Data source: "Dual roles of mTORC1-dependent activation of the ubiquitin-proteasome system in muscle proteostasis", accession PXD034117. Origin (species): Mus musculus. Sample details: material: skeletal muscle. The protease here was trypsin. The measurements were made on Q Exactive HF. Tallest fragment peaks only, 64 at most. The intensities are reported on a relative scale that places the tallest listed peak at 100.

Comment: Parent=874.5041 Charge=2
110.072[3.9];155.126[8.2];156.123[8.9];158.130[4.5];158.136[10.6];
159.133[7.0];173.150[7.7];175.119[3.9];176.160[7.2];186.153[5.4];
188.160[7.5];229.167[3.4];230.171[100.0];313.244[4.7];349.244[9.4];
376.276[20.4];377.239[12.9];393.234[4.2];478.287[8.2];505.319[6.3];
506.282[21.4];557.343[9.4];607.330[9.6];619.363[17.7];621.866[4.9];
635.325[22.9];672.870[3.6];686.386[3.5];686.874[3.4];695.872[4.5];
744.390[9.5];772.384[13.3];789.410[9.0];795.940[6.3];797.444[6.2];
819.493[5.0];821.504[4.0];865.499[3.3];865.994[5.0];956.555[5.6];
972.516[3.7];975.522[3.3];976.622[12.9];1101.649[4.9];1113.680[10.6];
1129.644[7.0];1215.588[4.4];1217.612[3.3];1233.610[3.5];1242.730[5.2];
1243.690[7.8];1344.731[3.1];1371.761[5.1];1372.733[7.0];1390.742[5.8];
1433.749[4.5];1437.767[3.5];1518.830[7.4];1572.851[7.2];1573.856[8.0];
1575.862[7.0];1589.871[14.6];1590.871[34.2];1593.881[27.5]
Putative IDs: {"(tmt)-FEEHK(tmt)NEK(tmt)": "confident"}
Modified residues: a TMT 6/10/11-plex tag on the N-terminus, a TMT 6/10/11-plex tag on K5 and a TMT 6/10/11-plex tag on K8 | Calculated mass: 1746.9873 Da | Explained intensity: 57% | Protein's organism: Mus musculus | Order not fixed by the main ion series: none
Peak labels: 110.072 [imm. H] | 230.171 [intact tag] | 349.244 [a1] | 376.276 [y1] | 377.239 [b1] | 478.287 [a2] | 505.319 [y2] | 506.282 [b2] | 557.343 [y5^2] | 607.330 [a3] | 619.363 [y3] | 621.866 [y6^2] | 635.325 [b3] | 686.386 [y7^2] | 686.874 [b7^2] | 744.390 [a4] | 772.384 [b4] | 865.499 [precursor-H2O^2] | 865.994 [precursor-NH3^2] | 976.622 [y4] | 1101.649 [a5] | 1113.680 [y5] | 1129.644 [b5] | 1242.730 [y6] | 1243.690 [b6] | 1344.731 [a7] | 1371.761 [y7] | 1372.733 [b7]